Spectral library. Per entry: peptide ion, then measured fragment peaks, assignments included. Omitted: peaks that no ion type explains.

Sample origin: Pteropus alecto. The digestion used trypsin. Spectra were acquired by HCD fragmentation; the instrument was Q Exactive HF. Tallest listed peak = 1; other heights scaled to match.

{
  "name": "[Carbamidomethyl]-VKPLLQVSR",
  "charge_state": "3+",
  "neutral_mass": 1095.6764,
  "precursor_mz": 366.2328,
  "MZ": [101.071, 112.087, 129.102, 158.092, 175.119, 183.113, 183.149, 211.144, 236.137, 242.150, 245.124, 262.151, 285.192, 324.227, 339.239, 343.208, 361.219, 406.752, 452.322, 462.290, 470.801, 472.251, 489.277, 495.328, 585.335, 602.363, 715.445, 812.498],
  "int": [0.14, 0.04, 1.00, 0.12, 0.33, 0.09, 0.26, 0.22, 0.11, 0.05, 0.18, 0.31, 0.07, 0.08, 0.06, 0.05, 0.46, 0.04, 0.03, 0.03, 0.04, 0.40, 0.34, 0.04, 0.03, 0.12, 0.07, 0.12],
  "ion": ["imm(Q)", "imm(R-NH3)", "a(1)", "y(1)-NH3", "y(1)", "b(3)-NH3(2+)", "int. PL-CO", "int. PL", "y(4)-H2O(2+)", "int. LQ", "y(2)-NH3", "y(2)", "b(2)", "int. PLL", "int. KPL", "y(3)-H2O", "y(3)", "y(7)(2+)", "int. KPLL", "y(8)-NH3(2+)", "y(8)(2+)", "y(4)-NH3", "y(4)", "b(4)", "y(5)-NH3", "y(5)", "y(6)", "y(7)"]
}
Estimated confidence: 0.85